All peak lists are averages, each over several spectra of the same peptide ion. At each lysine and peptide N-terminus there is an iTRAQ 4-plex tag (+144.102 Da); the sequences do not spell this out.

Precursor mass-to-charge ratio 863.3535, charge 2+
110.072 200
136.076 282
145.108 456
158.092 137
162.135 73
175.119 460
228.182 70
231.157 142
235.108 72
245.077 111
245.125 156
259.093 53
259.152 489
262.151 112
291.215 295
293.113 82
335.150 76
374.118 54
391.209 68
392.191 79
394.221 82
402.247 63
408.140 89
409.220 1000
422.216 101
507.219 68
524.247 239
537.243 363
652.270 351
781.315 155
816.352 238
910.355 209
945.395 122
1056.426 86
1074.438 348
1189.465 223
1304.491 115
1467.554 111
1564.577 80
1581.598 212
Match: NYDDEEYEDFSR (prob. 99%)
PTMs: only the fixed ones
Chemical formula: C71[13C]3H100N17[15N]O30
Theoretical neutral mass: 1724.6924 Da
Explained intensity: 85%
Bond coverage: 10 of 11
Order not fixed by the main ion series: Y7-E8
Fragment matches:
imm. Y 136.076
whole tag 145.108
y1-NH3 158.092
y1 175.119
a1 231.157
int FS 235.108
int DE 245.077
y2-NH3 245.125
int EE 259.093
b1 259.152
y2 262.151
int EY 293.113
int DEE 374.118
y3-H2O 391.209
y3-NH3 392.191
a2 394.221
int YED 408.140
y3 409.220
b2 422.216
y4-NH3 507.219
y4 524.247
b3 537.243
b4 652.270
b5 781.315
y6 816.352
b6 910.355
y7 945.395
y8 1074.438
y9 1189.465
y10 1304.491
y11 1467.554

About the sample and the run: Species of origin: Plasmodium falciparum. Fragment ions were generated by HCD.